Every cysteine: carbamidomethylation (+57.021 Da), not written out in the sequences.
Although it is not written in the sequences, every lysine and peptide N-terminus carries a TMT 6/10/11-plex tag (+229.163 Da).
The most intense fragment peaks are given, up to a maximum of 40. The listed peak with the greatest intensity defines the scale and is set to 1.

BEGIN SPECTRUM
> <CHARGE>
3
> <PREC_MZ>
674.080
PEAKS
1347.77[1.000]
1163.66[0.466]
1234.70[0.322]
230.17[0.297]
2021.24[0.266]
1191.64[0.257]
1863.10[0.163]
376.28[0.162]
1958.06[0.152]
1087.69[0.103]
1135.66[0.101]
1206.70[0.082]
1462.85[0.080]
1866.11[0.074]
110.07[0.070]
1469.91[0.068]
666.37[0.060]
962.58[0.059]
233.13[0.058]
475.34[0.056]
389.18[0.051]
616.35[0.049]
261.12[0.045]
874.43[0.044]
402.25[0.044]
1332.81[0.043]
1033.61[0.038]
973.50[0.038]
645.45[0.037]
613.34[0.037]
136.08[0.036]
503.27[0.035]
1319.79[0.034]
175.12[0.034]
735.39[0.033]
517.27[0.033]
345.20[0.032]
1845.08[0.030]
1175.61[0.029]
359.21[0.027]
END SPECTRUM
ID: EAQLTSSKEIVK [0.80] or ERAMAEGKITVK [0.05]
Different peptides fit this precursor.
Peak annotations (top candidate): intact tag 230.17, b1 359.21, y1 376.28, y2 475.34, y8-NH3 1332.81

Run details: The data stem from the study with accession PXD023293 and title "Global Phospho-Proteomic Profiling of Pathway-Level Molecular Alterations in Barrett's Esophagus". The sample was prepared from Homo sapiens. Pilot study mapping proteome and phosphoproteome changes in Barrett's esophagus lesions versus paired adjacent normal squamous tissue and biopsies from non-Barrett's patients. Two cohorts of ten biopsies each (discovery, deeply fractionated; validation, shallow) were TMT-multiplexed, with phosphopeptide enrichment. The sample: material: esophageal biopsy; multiplexed: Barrett's esophagus, paired adjacent normal and non-Barrett's control biopsies. Enzyme used for proteolysis: trypsin. Measurements were performed with Q Exactive HF-X as the instrument. Charge deconvolution was applied to those fragments whose charge was readable.